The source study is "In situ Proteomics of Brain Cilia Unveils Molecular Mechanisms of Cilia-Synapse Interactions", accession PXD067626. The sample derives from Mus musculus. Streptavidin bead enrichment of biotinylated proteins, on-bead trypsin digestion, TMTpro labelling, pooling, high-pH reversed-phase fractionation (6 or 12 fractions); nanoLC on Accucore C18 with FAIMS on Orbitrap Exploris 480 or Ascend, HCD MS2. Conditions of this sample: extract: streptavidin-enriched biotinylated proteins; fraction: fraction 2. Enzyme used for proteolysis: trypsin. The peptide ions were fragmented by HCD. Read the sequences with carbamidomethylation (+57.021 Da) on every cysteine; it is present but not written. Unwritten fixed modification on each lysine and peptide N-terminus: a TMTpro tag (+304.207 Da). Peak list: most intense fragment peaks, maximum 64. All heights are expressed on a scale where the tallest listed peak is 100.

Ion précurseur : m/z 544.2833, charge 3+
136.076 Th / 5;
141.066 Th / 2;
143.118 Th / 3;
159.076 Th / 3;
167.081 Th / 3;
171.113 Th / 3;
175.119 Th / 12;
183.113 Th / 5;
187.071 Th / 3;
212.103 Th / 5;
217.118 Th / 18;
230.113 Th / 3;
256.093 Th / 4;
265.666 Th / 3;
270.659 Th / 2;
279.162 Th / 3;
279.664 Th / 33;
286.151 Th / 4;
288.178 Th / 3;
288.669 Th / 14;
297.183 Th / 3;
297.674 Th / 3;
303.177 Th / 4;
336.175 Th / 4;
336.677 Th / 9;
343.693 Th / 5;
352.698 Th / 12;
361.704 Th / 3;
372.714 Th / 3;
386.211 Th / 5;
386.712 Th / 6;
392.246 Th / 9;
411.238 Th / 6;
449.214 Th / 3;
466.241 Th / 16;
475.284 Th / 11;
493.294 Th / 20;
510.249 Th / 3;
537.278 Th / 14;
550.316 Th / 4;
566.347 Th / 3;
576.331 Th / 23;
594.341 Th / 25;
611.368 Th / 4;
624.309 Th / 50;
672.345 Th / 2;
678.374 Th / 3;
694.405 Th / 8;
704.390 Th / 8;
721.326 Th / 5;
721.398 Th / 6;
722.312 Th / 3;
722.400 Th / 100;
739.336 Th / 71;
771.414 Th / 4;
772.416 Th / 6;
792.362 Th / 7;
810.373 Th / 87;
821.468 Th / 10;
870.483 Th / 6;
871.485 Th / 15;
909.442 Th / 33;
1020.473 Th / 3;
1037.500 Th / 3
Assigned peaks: 175.12: y1 | 303.18: y2 | 466.24: y3 | 537.28: y4 | 624.31: y5 | 739.34: y6 | 810.37: y7 | 909.44: y8 | 1037.50: y9 | 392.25: b1 | 493.29: b2 | 594.34: b3 | 722.40: b4 | 821.47: b5 | 286.15: y2-NH3 | 449.21: y3-NH3 | 721.33: y6-H2O | 722.31: y6-NH3 | 792.36: y7-H2O | 1020.47: y9-NH3 | 510.25: y9-H2O 2+ | 475.28: b2-H2O | 576.33: b3-H2O | 704.39: b4-H2O | 566.35: a3 | 694.41: a4 | 141.07: SA-H2O internal | 143.12: VA-CO internal | 159.08: SA internal | 171.11: VA internal | 187.07: AD internal | 212.10: TQ-H2O internal | 230.11: TQ internal | 136.08: Imm-Y
Best match: STTQVADSAYQR
Confidence: almost certain
PTMs: only the fixed ones
Molecular formula: C62[13C]7H112N18[15N]2O25
Calculated mass: 1629.8283 Da
Precursor mass error: -0.1 ppm
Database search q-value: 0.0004
Protein's organism: Mus musculus
Order taken from the database: none